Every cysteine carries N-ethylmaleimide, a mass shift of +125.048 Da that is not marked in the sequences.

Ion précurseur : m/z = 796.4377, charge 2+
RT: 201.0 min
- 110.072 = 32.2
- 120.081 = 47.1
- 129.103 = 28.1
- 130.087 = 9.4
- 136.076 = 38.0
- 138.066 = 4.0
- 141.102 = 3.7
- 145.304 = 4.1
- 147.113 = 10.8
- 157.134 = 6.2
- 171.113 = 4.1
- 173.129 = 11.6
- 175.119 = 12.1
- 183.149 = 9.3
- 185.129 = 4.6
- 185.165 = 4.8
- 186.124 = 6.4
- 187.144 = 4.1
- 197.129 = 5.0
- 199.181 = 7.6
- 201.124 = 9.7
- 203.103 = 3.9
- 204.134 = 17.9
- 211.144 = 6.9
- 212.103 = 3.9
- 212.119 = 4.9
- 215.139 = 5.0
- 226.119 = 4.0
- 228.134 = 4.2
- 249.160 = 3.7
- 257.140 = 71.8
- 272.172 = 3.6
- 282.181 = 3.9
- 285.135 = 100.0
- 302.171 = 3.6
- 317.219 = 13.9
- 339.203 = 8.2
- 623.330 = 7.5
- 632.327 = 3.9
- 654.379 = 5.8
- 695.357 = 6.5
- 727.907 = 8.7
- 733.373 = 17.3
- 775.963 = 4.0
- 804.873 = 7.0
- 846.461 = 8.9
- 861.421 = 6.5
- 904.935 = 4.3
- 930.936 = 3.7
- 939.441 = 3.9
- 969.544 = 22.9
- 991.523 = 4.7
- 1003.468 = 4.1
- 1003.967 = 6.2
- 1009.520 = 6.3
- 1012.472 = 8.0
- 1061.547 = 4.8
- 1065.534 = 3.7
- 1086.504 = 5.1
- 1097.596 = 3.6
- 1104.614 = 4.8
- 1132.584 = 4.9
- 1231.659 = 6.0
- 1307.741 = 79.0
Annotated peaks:
y1 +K: 147.113
y2 +G: 204.134
y3 +L: 317.219
y8: 969.544
y9 +Q: 1097.596
y11 +PL: 1307.741
y11++: 654.379
y12++ +F: 727.907
b2 +HF: 285.135
b5 +PLQ: 623.330
y1-H2O: 129.103
y1-NH3: 130.087
y2-H2O: 186.124
a2: 257.140
LG internal: 171.113
PL-CO internal: 183.149
TI-CO internal: 187.144
TI-H2O internal: 197.129
PL internal: 211.144
TI internal: 215.139
QP internal: 226.119
PLQ internal: 339.203
Imm-H: 110.072
Imm-F: 120.081
Rank 1: HFPLQPLCTILGK - confident
Theoretical neutral mass: 1590.8592 Da | Precursor error: +1.0 ppm | Intensity explained: 66% | Bonds covered: 7 of 12 | Precursor neutral mass: 1590.861 Da

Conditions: Sampled organism(s): Drosophila melanogaster. Sample details: strain: S2R+; material: cells; genotype: control knockdown (lacZ dsRNA). Peptides were generated by digestion with trypsin. Instrument: Q Exactive Plus; fragmentation: HCD.